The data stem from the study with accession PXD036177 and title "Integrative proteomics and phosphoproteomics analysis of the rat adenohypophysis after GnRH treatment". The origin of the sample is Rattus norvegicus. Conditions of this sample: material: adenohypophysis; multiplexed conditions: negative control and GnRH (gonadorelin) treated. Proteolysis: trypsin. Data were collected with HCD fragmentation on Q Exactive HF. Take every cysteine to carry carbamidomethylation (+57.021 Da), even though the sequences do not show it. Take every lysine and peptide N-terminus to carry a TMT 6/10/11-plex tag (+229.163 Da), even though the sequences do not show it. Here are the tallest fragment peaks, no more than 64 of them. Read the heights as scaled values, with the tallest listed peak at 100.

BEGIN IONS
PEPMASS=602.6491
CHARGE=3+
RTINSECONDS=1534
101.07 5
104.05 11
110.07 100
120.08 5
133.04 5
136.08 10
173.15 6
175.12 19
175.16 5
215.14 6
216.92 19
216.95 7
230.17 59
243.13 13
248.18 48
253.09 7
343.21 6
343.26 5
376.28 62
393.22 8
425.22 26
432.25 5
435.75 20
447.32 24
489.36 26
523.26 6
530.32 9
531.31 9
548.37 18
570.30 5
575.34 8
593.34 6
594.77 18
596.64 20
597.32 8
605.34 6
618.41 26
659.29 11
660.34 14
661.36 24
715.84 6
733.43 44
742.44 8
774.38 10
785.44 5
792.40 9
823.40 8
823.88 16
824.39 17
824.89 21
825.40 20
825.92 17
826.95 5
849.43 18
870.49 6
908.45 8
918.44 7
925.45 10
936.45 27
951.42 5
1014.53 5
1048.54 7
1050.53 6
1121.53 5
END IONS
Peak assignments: 376.28 is y(1), 489.36 is y(2), 618.41 is y(3), 733.43 is y(4), 870.49 is y(5), 435.75 is y(5)^2, 1014.53 is y(7), 530.32 is b(3), 661.36 is b(4), 792.40 is b(5), 849.43 is b(6), 936.45 is b(7), 594.77 is b(9)^2, 659.29 is b(10)^2, 715.84 is b(11)^2, 774.38 is b(5)-H2O, 918.44 is b(7)-H2O, 908.45 is a(7), 596.64 is precursor-H2O^3, 215.14 is int(EL-CO), 243.13 is int(EL), 253.09 is int(HD), 101.07 is imm. Q, 104.05 is imm. M, 110.07 is imm. H, 230.17 is whole tag
Peptide matches:
* QATMMGSHDELK (very strong)
PTMs: only the fixed ones; Elemental formula: C70[13C]8H130N18[15N]2O24S2; Calculated monoisotopic mass: 1804.9217 Da; Precursor error: +2.1 ppm; Explained intensity: 56%; Cleavages seen: 9 of 11; Protein: DNA-directed RNA polymerase I subunit RPA1 (Polr1a, O54889); Residues: 1679-1690; Protein's organism: Rattus norvegicus; Measured neutral mass: 1804.925 Da; Order taken from the database: Q1-T3